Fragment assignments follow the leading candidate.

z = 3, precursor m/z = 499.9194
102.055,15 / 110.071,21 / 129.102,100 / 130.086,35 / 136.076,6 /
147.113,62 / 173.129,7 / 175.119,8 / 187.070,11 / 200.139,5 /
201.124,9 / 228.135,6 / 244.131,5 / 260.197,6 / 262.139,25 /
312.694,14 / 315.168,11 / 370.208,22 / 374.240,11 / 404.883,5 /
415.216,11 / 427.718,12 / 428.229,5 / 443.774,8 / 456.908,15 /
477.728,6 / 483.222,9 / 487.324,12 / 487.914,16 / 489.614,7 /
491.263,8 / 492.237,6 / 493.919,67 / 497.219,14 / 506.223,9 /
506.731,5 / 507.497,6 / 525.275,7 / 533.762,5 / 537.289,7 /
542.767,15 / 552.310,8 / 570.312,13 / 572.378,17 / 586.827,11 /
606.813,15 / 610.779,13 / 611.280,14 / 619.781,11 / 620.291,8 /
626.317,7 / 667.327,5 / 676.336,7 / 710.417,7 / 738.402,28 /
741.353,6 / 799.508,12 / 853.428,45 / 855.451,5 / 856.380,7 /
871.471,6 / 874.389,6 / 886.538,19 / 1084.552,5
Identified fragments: y1-H2O = 129.102, p-H2O+++ = 493.919, y1 = 147.113, y1-NH3 = 130.086, y6++ = 370.208, immonium H = 110.071, y12+++ = 456.908, y10++ = 606.813, a1 = 102.055, y9++ = 542.767, y5++ = 312.694, b11-NH3++ = 611.280, b9-H2O++ = 497.219, b11-H2O++ = 610.779, y7++ = 427.718, y4 = 487.324, b11++ = 619.781, b2 = 187.070, y3 = 374.240, b9++ = 506.223, b6-H2O = 626.317, b12++ = 676.336, b8-H2O = 856.380, internal-IN = 228.135, y8++ = 492.237, y2 = 260.197, b8 = 874.389, b12-H2O++ = 667.327, y9-H2O++ = 533.762, internal-IN-CO = 200.139
First choice: EGVKTEN(+0.98)DHINLK, probability 0.99
Elemental formula: C63H104N18O24; Calculated monoisotopic mass: 1496.7471 Da; Mass error: -7.1 ppm; Cleavages seen: 12 of 12; Protein match: Small ubiquitin-related modifier 3 (SUMO3, P55854); Protein positions: 8-20; Organism: Homo sapiens; Order not fixed by the main ion series: none

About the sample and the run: The sample was prepared from Homo sapiens. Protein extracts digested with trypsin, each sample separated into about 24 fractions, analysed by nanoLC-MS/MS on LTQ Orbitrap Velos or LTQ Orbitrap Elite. Protein cleavage by trypsin. Which fragmentation method? HCD.